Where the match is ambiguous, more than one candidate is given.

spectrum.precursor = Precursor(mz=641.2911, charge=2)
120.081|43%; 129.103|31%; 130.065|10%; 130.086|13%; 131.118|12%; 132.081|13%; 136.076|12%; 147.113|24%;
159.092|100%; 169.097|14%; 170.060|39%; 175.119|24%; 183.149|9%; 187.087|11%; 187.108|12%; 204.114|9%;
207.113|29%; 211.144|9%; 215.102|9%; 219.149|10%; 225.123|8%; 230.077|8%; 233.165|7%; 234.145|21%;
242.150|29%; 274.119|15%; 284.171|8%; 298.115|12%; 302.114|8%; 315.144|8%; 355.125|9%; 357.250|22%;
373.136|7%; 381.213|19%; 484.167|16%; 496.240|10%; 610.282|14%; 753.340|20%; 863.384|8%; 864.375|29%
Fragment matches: 120.081 -> imm F, 129.103 -> y1-H2O, 130.086 -> y1-NH3, 147.113 -> y1, 159.092 -> imm W, 187.108 -> a2, 215.102 -> b2, 230.077 -> int. ND, 234.145 -> y2, 274.119 -> int. DW-CO, 302.114 -> int. DW, 315.144 -> int. WQ, 355.125 -> int. E[Methyl]ND-H2O, 373.136 -> int. E[Methyl]ND, 381.213 -> y3, 496.240 -> y4, 610.282 -> y5, 753.340 -> y6, 863.384 -> y7-H2O, 864.375 -> y7-NH3
Match: VDWQE[Methyl]NDFSK (0.90)
Modifications: methylation on E5; Molecular formula: C57H80N14O20; Calculated mass: 1280.5673 Da; Backbone bonds with an ion: 7 of 9; From protein: Acetyl-CoA carboxylase 1 (ACACA, Q13085); Organism: Homo sapiens; Measured neutral mass: 1280.568 Da

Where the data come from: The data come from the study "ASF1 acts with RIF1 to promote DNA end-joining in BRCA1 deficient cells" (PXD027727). Organism: Homo sapiens. Sample details: strain: HEK293T; material: cells; genotype: overexpression of SFB-tagged ASF1B; treatment: bait: SFB-ASF1B; extract: tandem affinity purification. For digestion, trypsin was used. Run on Q Exactive HF, fragmented with HCD.